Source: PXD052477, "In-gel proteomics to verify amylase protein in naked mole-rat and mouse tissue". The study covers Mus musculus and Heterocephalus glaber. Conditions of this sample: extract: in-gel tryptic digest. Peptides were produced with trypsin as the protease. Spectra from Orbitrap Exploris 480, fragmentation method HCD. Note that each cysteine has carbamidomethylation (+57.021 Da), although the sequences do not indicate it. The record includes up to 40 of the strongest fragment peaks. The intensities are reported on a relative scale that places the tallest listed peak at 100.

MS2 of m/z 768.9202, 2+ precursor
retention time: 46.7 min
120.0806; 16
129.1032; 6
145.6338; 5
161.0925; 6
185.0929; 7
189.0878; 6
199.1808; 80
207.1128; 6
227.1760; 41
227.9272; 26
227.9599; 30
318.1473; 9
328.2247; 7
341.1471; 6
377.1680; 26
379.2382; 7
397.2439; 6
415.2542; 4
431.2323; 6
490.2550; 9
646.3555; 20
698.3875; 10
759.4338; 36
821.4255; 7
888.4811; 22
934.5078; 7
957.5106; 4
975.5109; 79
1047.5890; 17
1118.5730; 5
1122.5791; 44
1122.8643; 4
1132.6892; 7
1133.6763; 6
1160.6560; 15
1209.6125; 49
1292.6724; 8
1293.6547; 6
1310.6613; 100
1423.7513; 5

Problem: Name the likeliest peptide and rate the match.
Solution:
1. LITSFSELRLPSSS - very high

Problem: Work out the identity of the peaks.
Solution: 1310.6613 is y12, 199.1808 is a2, 975.5109 is y9, 1209.6125 is y11, 1122.5791 is y10, 227.1760 is b2, 759.4338 is y7, 377.1680 is y4, 888.4811 is y8, 646.3555 is y6, 1047.5890 is b9, 120.0806 is imm F, 1160.6560 is b10, 490.2550 is y5, 1292.6724 is y12-H2O, 328.2247 is b3, 185.0929 is int PS, 397.2439 is b4-H2O, 161.0925 is int TS-CO, 189.0878 is int TS, 1293.6547 is y12-NH3, 1423.7513 is y13, 957.5106 is y9-H2O, 415.2542 is b4

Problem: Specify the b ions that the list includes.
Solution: b2, b3, b4, b9 and b10.

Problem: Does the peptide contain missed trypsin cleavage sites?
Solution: n = 1; after R9.

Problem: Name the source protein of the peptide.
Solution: Enolase-phosphatase E1 (Enoph1, A0AAX6QZ54, Heterocephalus glaber), residues 258 to 271.

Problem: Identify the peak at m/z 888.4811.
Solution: The signal at m/z 888.4811 is annotated y8: the last 8 residues (ELRLPSSS), charge 1+.